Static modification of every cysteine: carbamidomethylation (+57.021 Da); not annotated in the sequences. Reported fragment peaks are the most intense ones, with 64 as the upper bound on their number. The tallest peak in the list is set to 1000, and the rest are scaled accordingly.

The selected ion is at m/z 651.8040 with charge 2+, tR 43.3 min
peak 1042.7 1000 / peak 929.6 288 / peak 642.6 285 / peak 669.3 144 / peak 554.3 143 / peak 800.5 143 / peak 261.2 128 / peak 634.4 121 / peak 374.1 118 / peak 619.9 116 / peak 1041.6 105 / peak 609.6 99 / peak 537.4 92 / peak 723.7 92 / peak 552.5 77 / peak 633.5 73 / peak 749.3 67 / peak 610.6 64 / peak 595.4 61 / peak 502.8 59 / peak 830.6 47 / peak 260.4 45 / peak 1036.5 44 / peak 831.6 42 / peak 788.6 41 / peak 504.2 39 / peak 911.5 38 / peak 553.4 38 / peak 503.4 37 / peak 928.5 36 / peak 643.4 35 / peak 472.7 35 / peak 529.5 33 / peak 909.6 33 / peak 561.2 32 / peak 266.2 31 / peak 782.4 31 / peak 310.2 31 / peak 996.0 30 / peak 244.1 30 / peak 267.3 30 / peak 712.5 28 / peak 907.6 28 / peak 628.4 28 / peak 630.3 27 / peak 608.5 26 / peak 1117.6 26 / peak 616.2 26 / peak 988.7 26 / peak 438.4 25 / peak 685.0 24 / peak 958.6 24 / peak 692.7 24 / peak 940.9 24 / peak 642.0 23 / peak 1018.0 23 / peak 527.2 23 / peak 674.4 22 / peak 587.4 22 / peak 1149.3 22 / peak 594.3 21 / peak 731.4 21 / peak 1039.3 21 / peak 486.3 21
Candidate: LM[Oxidation]IEMDGTENK[Label:13C(6)]
Posterior probability: 0.99
Mods: oxidation on M2 and a heavy SILAC label on K11
Calculated monoisotopic mass: 1301.5939 Da
Precursor mass error: -0.3 ppm
Matched intensity: 59%
Bonds covered: 7 of 10
Neutral mass: 1301.593 Da
Explained peaks:
peak 1042.7 1000 "y9" / peak 929.6 288 "y8" / peak 642.6 285 "precursor-H2O++" / peak 669.3 144 "y6" / peak 554.3 143 "y5" / peak 800.5 143 "y7" / peak 261.2 128 "b2" / peak 634.4 121 "b5" / peak 374.1 118 "b3" / peak 619.9 116 "?" / peak 1041.6 105 "?" / peak 609.6 99 "?" / peak 537.4 92 "y5-NH3" / peak 723.7 92 "?" / peak 552.5 77 "?" / peak 633.5 73 "?" / peak 749.3 67 "b6" / peak 610.6 64 "?" / peak 595.4 61 "?" / peak 502.8 59 "?" / peak 830.6 47 "?" / peak 260.4 45 "?" / peak 1036.5 44 "b9" / peak 831.6 42 "?" / peak 788.6 41 "?" / peak 504.2 39 "?" / peak 911.5 38 "y8-H2O" / peak 553.4 38 "?" / peak 503.4 37 "b4" / peak 928.5 36 "?" / peak 643.4 35 "?" / peak 472.7 35 "?" / peak 529.5 33 "?" / peak 909.6 33 "?" / peak 561.2 32 "?" / peak 266.2 31 "?" / peak 782.4 31 "y7-H2O" / peak 310.2 31 "?" / peak 996.0 30 "?" / peak 244.1 30 "?" / peak 267.3 30 "?" / peak 712.5 28 "?" / peak 907.6 28 "b8" / peak 628.4 28 "?" / peak 630.3 27 "?" / peak 608.5 26 "?" / peak 1117.6 26 "?" / peak 616.2 26 "?" / peak 988.7 26 "?" / peak 438.4 25 "?" / peak 685.0 24 "?" / peak 958.6 24 "?" / peak 692.7 24 "?" / peak 940.9 24 "?" / peak 642.0 23 "?" / peak 1018.0 23 "?" / peak 527.2 23 "?" / peak 674.4 22 "?" / peak 587.4 22 "?" / peak 1149.3 22 "?" / peak 594.3 21 "?" / peak 731.4 21 "b6-H2O" / peak 1039.3 21 "?" / peak 486.3 21 "?"

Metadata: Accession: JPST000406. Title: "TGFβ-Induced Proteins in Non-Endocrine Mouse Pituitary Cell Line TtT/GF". The sample originates from Mus musculus. Recorded for this sample: strain: TtT/GF; material: cultured cells; silac mix: vehicle (light) and SB431542 TGFβ receptor I inhibitor (heavy); fraction: fraction 3. Proteins were subjected to digestion with trypsin. The experiment used LTQ Orbitrap as its mass spectrometer. Low-resolution MS/MS; allow 0.5 m/z on fragment masses.